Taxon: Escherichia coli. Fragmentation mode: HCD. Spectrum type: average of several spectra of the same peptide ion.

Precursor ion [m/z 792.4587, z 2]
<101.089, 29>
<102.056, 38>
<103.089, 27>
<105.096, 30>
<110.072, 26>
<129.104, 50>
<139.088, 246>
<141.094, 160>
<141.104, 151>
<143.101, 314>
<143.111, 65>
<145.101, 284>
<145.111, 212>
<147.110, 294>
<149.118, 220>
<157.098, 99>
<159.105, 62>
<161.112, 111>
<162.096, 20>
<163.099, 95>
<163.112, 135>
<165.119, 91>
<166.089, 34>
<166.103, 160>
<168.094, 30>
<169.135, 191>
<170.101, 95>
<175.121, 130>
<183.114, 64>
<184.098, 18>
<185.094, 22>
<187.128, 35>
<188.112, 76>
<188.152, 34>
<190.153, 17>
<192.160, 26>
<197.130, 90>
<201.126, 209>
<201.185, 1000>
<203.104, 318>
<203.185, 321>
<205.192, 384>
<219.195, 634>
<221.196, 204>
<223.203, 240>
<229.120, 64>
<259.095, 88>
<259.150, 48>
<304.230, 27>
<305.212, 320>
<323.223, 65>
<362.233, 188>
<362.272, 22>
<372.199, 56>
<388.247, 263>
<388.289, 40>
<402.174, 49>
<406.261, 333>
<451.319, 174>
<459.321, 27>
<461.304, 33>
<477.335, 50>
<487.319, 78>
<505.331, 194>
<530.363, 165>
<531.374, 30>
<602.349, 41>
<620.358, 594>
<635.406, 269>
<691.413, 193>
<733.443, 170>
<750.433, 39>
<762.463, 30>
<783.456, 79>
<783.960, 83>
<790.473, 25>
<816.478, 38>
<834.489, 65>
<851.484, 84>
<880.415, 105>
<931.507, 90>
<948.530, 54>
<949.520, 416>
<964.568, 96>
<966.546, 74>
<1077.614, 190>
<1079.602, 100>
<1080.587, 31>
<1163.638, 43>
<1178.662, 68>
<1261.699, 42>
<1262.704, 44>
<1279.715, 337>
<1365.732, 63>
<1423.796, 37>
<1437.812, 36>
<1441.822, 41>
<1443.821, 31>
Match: [iTRAQ8plex]-TVDLTDK[iTRAQ8plex]PS
Estimated confidence: 0.99
Explained intensity: 29% | Cleavages seen: 7 of 8 | Species: Escherichia coli
Assigned peaks: y2-H2O (185.094) | y2 (203.104) | tag ion (305.212) | b1 (406.261) | a2 (477.335) | b2-H2O (487.319) | b2 (505.331) | b3-H2O (602.349) | b3 (620.358) | y3 (635.406) | b7++ (691.413) | b4 (733.443) | y4 (750.433) | int LTDK[iTRAQ8plex] (762.463) | precursor-H2O++ (783.456) | precursor-H2O++ isotope (783.960) | b5-H2O (816.478) | b5 (834.489) | y5 (851.484) | b6-H2O (931.507) | b6 (949.520) | y6 (964.568) | y7 (1079.602) | y8 (1178.662)